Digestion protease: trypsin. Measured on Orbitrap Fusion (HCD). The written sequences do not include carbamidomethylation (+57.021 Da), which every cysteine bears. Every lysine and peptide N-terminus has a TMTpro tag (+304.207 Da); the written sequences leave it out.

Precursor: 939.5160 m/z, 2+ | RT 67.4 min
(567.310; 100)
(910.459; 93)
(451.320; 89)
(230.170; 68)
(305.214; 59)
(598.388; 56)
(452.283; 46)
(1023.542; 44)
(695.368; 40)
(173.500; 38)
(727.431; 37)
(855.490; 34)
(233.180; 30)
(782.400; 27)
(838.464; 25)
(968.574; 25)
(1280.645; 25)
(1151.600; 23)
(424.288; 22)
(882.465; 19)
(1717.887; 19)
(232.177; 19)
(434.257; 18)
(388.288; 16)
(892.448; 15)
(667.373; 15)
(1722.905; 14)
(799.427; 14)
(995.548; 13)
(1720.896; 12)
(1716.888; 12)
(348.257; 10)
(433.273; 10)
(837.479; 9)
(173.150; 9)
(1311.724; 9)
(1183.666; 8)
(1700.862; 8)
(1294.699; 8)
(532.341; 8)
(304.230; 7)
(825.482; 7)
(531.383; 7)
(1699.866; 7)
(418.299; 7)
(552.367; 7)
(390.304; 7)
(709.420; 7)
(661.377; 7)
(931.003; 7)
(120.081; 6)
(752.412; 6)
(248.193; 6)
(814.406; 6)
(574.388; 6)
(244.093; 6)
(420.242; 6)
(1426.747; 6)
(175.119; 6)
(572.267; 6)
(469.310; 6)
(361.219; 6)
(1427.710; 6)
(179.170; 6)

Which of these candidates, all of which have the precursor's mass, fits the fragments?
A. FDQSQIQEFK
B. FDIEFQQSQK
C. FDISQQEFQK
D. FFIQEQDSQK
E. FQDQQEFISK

A fits best.

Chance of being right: 99%
Peak annotations: 120.081 -> imm. F, 244.093 -> int. DQ, 305.214 -> intact tag, 424.288 -> a1, 451.320 -> y1, 452.283 -> b1, 567.310 -> b2, 598.388 -> y2, 667.373 -> a3, 695.368 -> b3, 709.420 -> y3-H2O, 727.431 -> y3, 782.400 -> b4, 837.479 -> y4-H2O, 838.464 -> y4-NH3, 855.490 -> y4, 882.465 -> a5, 892.448 -> b5-H2O, 910.459 -> b5, 931.003 -> parent-NH3 2+, 968.574 -> y5, 995.548 -> a6, 1023.542 -> b6, 1151.600 -> b7, 1183.666 -> y7, 1280.645 -> b8, 1294.699 -> y8-NH3, 1311.724 -> y8, 1426.747 -> y9, 1427.710 -> b9